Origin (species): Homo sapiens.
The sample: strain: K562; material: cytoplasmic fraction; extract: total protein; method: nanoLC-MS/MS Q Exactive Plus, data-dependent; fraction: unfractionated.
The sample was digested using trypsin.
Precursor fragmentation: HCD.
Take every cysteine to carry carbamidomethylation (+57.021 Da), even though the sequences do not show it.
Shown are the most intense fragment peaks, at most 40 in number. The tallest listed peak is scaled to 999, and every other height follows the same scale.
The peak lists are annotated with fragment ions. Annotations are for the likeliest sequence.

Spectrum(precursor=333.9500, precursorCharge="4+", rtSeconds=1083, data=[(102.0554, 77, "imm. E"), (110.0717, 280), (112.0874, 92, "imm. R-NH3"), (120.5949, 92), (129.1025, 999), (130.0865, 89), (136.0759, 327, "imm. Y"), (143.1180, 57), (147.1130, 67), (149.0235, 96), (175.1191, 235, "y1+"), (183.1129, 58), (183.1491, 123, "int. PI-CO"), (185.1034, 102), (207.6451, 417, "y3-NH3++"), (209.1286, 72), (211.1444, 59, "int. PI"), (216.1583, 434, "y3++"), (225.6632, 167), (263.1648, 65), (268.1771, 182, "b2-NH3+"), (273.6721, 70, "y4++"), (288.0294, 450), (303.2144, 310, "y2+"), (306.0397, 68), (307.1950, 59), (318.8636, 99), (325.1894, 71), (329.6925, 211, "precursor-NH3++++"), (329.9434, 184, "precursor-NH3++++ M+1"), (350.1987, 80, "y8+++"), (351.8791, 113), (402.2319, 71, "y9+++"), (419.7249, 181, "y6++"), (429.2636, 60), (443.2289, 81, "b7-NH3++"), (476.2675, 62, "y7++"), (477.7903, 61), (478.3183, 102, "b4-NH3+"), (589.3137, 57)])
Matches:
1. KRPIYEDKKR (prob. 0.99)
Mods: none; Elemental formula: C59H101N19O16; Calculated monoisotopic mass: 1331.7674 Da; Precursor error: +2.6 ppm; Cleavages seen: 8 of 9; Protein match: Eukaryotic translation initiation factor 5B (EIF5B, O60841); Protein's organism: Homo sapiens